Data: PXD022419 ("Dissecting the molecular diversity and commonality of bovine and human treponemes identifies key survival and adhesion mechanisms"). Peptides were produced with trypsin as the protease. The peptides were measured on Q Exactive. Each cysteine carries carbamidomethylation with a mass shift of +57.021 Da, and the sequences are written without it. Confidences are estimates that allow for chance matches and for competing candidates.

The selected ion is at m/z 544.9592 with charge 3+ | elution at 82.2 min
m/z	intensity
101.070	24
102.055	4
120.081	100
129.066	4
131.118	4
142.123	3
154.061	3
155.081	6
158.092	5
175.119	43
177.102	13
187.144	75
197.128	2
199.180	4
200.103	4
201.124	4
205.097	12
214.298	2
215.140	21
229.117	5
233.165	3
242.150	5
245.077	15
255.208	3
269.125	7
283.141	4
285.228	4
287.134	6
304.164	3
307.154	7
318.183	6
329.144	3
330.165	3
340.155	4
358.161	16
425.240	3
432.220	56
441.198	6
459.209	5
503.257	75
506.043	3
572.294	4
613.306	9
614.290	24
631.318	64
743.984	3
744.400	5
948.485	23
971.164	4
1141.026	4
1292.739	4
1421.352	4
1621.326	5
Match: TLEDLIGFIQAGAER
Probability correct: 99%
Other contenders: none
PTMs: none
Chemical formula: C72H117N19O24
Calculated monoisotopic mass: 1631.8519 Da
Precursor mass error: +2.4 ppm
Matched intensity: 89%
Backbone bonds with an ion: 10 of 14
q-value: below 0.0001
From protein: Deoxyribose-phosphate aldolase (deoC, A0AAE6IUU8)
Location: 189-203
Fragment assignments:
101.070	24	imm. Q
102.055	4	imm. E
120.081	100	imm. F
129.066	4	int(AG)
131.118	4	?
142.123	3	?
154.061	3	?
155.081	6	?
158.092	5	y1-NH3
175.119	43	y1
177.102	13	int(GF-CO)
187.144	75	a2
197.128	2	b2-H2O
199.180	4	?
200.103	4	int(QA)
201.124	4	int(DL-CO)
205.097	12	int(GF)
214.298	2	?
215.140	21	b2
229.117	5	int(DL)
233.165	3	?
242.150	5	int(IQ)
245.077	15	int(ED)
255.208	3	?
269.125	7	?
283.141	4	?
285.228	4	?
287.134	6	y2-NH3
304.164	3	y2
307.154	7	y6-H2O(2+)
318.183	6	int(IGF)
329.144	3	int(AGAE)
330.165	3	?
340.155	4	?
358.161	16	int(LED)
425.240	3	?
432.220	56	y4
441.198	6	b4-H2O
459.209	5	b4
503.257	75	y5
506.043	3	?
572.294	4	b5
613.306	9	y6-H2O
614.290	24	y6-NH3
631.318	64	y6
743.984	3	?
744.400	5	y7
948.485	23	y9
971.164	4	?
1141.026	4	?
1292.739	4	?
1421.352	4	?
1621.326	5	?